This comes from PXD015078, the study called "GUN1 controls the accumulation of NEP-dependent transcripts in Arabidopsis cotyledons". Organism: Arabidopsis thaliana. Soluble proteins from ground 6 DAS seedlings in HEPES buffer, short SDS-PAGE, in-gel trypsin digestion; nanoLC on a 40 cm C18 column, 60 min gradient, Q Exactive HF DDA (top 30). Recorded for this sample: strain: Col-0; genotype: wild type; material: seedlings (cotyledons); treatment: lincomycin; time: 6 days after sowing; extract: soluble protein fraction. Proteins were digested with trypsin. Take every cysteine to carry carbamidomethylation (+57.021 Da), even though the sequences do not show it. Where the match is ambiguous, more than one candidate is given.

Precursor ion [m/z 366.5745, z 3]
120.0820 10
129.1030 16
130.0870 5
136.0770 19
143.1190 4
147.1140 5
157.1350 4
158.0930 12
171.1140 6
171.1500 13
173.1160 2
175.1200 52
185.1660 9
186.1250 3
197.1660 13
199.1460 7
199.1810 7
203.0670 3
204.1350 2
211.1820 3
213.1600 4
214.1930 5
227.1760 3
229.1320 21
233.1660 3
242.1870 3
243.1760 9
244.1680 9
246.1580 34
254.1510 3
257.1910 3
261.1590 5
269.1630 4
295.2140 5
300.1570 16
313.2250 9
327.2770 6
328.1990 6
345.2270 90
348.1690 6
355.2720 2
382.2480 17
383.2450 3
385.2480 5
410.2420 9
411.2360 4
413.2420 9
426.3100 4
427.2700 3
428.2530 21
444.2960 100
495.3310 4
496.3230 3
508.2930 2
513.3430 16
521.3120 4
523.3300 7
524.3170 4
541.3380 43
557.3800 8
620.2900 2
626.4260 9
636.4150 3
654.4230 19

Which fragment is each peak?
* 175.1200 = y1 +R
* 246.1580 = y2 +A
* 345.2270 = y3 +V
* 173.1160 = y3 2+
* 444.2960 = y4 +V
* 557.3800 = y5 +L
* 242.1870 = b2 +KL
* 313.2250 = b3 +A
* 428.2530 = b4 +D
* 541.3380 = b5 +L
* 654.4230 = b6 +L
* 158.0930 = y1-NH3
* 229.1320 = y2-NH3
* 328.1990 = y3-NH3
* 427.2700 = y4-NH3
* 295.2140 = b3-H2O
* 410.2420 = b4-H2O
* 523.3300 = b5-H2O
* 636.4150 = b6-H2O
* 214.1930 = a2
* 513.3430 = a5
* 626.4260 = a6
* 143.1190 = internal VA-CO
* 171.1140 = internal VA
* 171.1500 = internal VV-CO
* 185.1660 = internal LV-CO
* 199.1460 = internal VV
* 199.1810 = internal LL-CO
* 213.1600 = internal LV
* 227.1760 = internal LL
* 300.1570 = internal LAD
* 413.2420 = internal LADL

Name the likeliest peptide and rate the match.
KLADLLVVAR
Est. probability: 99%

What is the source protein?
Aldo-keto reductase family 4 member C10 (AKR4C10, Q84TF0), residues 164 to 173; the same sequence is also encoded elsewhere (other genes: 1).

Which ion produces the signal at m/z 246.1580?
The m/z 246.1580 peak is y2, meaning the last 2 residues (AR), charge 1+.